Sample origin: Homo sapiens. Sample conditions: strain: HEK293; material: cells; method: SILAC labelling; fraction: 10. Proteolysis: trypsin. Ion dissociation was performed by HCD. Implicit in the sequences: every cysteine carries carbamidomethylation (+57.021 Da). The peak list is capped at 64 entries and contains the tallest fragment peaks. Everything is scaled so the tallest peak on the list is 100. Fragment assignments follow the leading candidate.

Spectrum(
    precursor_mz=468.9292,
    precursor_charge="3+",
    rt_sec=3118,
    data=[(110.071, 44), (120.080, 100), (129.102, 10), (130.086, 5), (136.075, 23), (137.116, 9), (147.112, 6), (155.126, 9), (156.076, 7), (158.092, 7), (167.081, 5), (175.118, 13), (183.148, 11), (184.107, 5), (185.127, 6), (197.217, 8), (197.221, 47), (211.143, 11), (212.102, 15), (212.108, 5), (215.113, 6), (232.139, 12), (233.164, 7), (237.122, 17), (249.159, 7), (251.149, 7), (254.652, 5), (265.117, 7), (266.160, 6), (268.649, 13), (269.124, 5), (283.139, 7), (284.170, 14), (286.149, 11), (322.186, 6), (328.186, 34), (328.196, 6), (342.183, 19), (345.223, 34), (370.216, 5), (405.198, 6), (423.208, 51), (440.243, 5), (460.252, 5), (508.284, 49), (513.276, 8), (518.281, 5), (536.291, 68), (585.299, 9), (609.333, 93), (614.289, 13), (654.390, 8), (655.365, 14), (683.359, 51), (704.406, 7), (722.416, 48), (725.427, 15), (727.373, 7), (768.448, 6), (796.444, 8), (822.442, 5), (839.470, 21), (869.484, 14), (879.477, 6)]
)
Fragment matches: 110.07 -> imm H, 120.08 -> imm F, 136.08 -> imm Y, 158.09 -> y1-NH3, 175.12 -> y1, 212.11 -> b3++, 215.11 -> y2-NH3, 232.14 -> y2, 237.12 -> int TY-CO, 251.15 -> int HL, 265.12 -> int TY, 268.65 -> b4++, 269.12 -> b2-NH3, 286.15 -> b2, 328.20 -> y3-NH3, 342.18 -> b5++, 345.22 -> y3, 405.20 -> b3-H2O, 423.21 -> b3, 440.24 -> b7-H2O++, 508.28 -> y4, 518.28 -> b4-H2O, 536.29 -> b4, 609.33 -> y5, 655.37 -> a5, 683.36 -> b5, 704.41 -> y6-H2O, 722.42 -> y6, 768.45 -> a6, 796.44 -> b6, 869.48 -> y7, 879.48 -> b7-H2O
Matches:
  ERHLFLTYLGR - confident
Calculated mass: 1403.7674 Da
Mass error: -1.1 ppm
Intensity explained: 69%
Protein: Transcription termination factor 3, mitochondrial (MTERF3, Q96E29)
Protein's organism: Homo sapiens
Neutral mass: 1403.766 Da
Residues the ladder does not order: E1-R2